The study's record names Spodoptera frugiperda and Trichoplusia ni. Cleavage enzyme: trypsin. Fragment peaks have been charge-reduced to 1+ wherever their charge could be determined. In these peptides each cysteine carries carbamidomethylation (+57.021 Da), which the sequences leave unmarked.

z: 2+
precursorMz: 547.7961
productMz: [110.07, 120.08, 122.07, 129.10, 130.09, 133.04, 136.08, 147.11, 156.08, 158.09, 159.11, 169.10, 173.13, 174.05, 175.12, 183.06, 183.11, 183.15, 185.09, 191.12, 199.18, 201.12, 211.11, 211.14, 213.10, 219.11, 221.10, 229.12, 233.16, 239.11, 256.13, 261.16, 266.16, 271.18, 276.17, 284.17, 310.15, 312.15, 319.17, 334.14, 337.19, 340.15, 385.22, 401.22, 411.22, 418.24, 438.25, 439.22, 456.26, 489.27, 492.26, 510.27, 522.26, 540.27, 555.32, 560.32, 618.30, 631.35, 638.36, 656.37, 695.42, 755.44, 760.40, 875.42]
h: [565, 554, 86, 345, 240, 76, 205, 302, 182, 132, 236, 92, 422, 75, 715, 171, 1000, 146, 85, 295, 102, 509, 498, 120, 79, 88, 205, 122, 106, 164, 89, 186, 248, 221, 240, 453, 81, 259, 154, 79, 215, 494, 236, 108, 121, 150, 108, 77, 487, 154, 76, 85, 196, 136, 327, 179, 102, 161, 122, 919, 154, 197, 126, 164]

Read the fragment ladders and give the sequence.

The precursor is at m/z 547.7961, its charge is 2+, and its neutral mass is 1093.578 Da.

Reading from the C-terminal end, the y series starts at water plus a proton (19.018):
y1 147.11: +128.09 = K
y2 284.17: +137.06 = H
y3 385.22: +101.05 = T
y4 456.26: +71.04 = A
y5 555.32: +99.06 = V
y6 656.37: +101.05 = T
y7 755.44: +99.07 = V
Going from the last y ion to the whole peptide (MH+): 339.14 = a gap (residues unknown)

Reading from the N-terminal end, the b series starts at a proton (1.007):
b? 211.11: +210.10 = a gap (residues unknown)
b? 340.15: +129.04 = E
b? 439.22: +99.07 = V
b? 540.27: +101.05 = T

Result: [210.10 Da]EVTVATHK, incomplete where a mass is shown.

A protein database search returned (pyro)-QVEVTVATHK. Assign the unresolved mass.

210.10: (pyro)-QV, 210.100 by calculation
The peptide's calculated mass is 1093.577 Da.

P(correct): 99%
Ion assignments:
y1: 147.11
y2: 284.17
y3: 385.22
y4: 456.26
y5: 555.32
y6: 656.37
y7: 755.44
b2: 211.11
b3: 340.15
b4: 439.22
b5: 540.27
y1-H2O: 129.10
y1-NH3: 130.09
y2-H2O: 266.16
y4-H2O: 438.25
y6-H2O: 638.36
b5-H2O: 522.26
a2: 183.11
a3: 312.15
a4: 411.22
VT-CO internal: 173.13
VT internal: 201.12
TH-H2O internal: 221.10
VE internal: 229.12
TH internal: 239.11
ATH internal: 310.15
imm H: 110.07